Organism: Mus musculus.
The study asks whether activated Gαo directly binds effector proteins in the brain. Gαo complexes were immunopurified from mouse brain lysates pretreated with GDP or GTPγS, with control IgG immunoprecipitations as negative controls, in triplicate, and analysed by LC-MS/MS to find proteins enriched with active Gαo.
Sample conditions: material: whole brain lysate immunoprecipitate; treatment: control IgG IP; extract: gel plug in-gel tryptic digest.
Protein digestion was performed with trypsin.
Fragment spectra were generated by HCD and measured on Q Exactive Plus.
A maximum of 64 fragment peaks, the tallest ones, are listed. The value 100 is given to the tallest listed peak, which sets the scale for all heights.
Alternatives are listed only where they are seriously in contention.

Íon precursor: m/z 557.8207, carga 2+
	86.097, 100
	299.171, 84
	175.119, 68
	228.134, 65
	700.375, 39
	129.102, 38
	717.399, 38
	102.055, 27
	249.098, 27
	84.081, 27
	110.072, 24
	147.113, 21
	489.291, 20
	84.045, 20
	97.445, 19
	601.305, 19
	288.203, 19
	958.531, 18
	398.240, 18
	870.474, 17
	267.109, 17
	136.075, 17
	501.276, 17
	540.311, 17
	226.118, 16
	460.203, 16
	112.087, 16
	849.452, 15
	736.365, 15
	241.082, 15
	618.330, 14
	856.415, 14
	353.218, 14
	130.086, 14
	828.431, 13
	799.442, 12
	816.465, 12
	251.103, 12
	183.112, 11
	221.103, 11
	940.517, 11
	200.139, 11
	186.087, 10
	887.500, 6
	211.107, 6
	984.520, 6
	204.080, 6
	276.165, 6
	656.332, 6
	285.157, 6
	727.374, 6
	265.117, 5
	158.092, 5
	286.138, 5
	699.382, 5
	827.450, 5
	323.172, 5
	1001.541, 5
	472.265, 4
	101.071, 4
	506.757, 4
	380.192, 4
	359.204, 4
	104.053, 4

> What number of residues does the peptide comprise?
Its length is 10 residues.

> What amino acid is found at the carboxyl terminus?
R (arginine).

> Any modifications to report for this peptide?
No modifications to list.

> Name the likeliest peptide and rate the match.
INAVVETGRR - near certain

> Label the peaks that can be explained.
175.119  y1
489.291  y4
618.330  y5
717.399  y6
359.204  y6^2+
816.465  y7
887.500  y8
1001.541  y9
501.276  y9^2+
228.134  b2
299.171  b3
398.240  b4
940.517  b9
158.092  y1-17
472.265  y4-17
601.305  y5-17
699.382  y6-18
700.375  y6-17
799.442  y7-17
870.474  y8-17
984.520  y9-17
211.107  b2-17
200.139  a2
186.087  int. NA
285.157  int. NAV
84.045  imm. E-18
86.097  imm. L/I
102.055  imm. E
112.087  imm. R-17

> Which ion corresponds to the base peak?
The ion at m/z 86.097 is imm. L/I, corresponding to the immonium ion of leucine or isoleucine.

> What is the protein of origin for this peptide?
Spectrin beta chain, non-erythrocytic 1 (Sptbn1, Q62261), residues 1225 to 1234.

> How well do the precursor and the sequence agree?
Theoretical m/z 557.8200; mass error +1.2 ppm.

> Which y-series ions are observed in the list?
y1, y4, y5, y6, y7, y8 and y9.